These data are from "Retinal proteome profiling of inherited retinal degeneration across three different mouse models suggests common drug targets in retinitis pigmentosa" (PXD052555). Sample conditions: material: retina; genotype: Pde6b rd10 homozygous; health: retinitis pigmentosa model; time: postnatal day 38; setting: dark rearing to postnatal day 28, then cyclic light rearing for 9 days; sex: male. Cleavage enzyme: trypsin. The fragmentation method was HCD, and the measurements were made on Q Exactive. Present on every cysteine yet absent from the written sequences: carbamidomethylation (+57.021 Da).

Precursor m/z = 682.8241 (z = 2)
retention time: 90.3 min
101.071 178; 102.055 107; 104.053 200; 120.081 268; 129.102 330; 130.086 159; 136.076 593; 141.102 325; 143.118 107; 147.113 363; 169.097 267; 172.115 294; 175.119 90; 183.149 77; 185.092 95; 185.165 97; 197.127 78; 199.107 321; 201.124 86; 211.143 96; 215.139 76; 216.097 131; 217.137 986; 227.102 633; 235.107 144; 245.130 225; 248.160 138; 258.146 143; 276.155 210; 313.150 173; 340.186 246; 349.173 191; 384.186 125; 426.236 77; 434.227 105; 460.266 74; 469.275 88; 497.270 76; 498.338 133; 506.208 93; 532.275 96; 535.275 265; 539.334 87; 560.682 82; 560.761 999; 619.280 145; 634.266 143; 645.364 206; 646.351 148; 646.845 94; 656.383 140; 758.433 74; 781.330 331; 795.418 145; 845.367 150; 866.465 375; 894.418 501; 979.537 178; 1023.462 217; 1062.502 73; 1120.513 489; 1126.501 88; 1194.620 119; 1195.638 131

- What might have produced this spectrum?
  MLPELFQDDEK, confident

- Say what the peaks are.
  - y9 2+, 560.76
- a2, 217.14
- y7, 894.42
- y9, 1120.51
- y1, 147.11
- y6, 781.33
- y1-H2O, 129.10
- imm. F, 120.08
- int. LPE, 340.19
- b2, 245.13
- y8, 1023.46
- y2, 276.16
- imm. M, 104.05
- imm. Q, 101.07
- y1-NH3, 130.09
- y2-H2O, 258.15
- y5, 634.27
- imm. E, 102.06
- y4, 506.21
Likely also present: APSQLALFSVSDK (2+), giving b2 169.10, y3 349.17, b4 384.19, b5 497.27, y7 795.42, y8 866.47, y9 979.54